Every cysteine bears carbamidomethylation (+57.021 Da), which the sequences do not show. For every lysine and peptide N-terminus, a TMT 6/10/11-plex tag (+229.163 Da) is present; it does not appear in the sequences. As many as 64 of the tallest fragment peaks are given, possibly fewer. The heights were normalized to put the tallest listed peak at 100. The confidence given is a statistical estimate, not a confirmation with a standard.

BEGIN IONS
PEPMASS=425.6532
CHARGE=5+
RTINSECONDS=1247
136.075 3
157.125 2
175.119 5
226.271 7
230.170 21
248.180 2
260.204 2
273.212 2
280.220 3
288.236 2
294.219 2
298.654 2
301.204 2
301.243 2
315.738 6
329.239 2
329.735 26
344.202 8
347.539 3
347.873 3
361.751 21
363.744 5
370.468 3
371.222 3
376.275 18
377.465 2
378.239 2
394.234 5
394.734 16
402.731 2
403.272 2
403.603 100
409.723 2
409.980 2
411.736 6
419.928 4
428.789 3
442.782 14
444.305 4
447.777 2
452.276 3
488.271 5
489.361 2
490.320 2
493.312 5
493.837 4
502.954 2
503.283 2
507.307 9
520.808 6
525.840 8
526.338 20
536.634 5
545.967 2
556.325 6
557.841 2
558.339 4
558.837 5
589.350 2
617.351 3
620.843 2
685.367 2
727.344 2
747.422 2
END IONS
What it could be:
#1 AKPEEAHREELK | 99%
Modified residues: only the fixed ones | Molecular formula: C85[13C]12H161N22[15N]3O27 | Precursor error: -0.5 ppm | Explained intensity: 30% | Cleavages seen: 10 of 11 | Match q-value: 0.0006 | Protein: Ankyrin repeat domain-containing protein 11 (ANKRD11, Q6UB99) | Measured neutral mass: 2123.230 Da | Stretches of unproven order: R8-E9
Assignments:
329.735,b2++
230.170,cleaved tag
376.275,y1
442.782,b4++
507.307,b5++
556.325,y7++
520.808,y6++
347.873,y6+++ isotope
371.222,y7+++
452.276,y5++
347.539,y6+++
545.967,b10+++
273.212,a1
685.367,y9++
301.204,b1
620.843,y8++
489.361,y2
502.954,b9+++

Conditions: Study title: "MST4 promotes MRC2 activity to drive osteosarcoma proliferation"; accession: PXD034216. The biological source of the sample is Homo sapiens. Sample conditions: strain: SaOS-2; material: osteosarcoma cells; tmt mix: MST4 overexpression and empty vector control, three replicates each. Digest: trypsin. Acquisition: HCD on Orbitrap Fusion.